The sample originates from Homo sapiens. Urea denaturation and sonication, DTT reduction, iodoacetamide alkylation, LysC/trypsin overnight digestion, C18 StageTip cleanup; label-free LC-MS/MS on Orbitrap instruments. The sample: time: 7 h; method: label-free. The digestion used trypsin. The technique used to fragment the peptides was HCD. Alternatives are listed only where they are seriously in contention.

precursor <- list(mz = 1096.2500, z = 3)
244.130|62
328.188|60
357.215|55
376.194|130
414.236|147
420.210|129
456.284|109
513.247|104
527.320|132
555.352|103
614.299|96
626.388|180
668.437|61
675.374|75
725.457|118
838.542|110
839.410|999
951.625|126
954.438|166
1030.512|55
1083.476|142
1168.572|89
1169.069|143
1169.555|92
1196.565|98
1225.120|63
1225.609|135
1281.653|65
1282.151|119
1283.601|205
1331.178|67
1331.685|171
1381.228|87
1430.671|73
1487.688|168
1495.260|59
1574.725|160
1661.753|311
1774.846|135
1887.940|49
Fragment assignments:
m/z 244.13: internal KD
m/z 328.19: internal DLV
m/z 357.22: internal KDL
m/z 376.19: y3
m/z 414.24: b4
m/z 420.21: y7 2+
m/z 456.28: internal VKDL
m/z 513.25: y4
m/z 527.32: b5
m/z 614.30: y5
m/z 626.39: b6
m/z 725.46: b7
m/z 838.54: b8
m/z 839.41: y7
m/z 951.63: b9
m/z 954.44: y8
m/z 1030.51: y19 2+
m/z 1083.48: y9
m/z 1168.57: y21 2+
m/z 1169.07: y21 2+ isotope
m/z 1196.57: y10
m/z 1225.12: y22 2+
m/z 1281.65: y23 2+
m/z 1282.15: y23 2+ isotope
m/z 1283.60: y11
m/z 1331.18: y24 2+
m/z 1331.69: y24 2+ isotope
m/z 1430.67: y12
m/z 1487.69: y13
m/z 1574.73: y14
m/z 1661.75: y15
m/z 1774.85: y16
m/z 1887.94: y17
Interpretation: AVKDLVVLLFETALLSSGFSLEDPQTHSNR
Certainty: near certain
Monoisotopic mass: 3285.7245 Da | Precursor mass error: +1.1 ppm | Cleavages seen: 21 of 29 | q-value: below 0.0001 | Protein: Heat shock protein HSP 90-beta (HSP90AB1, P08238) | Observed mass: 3285.728 Da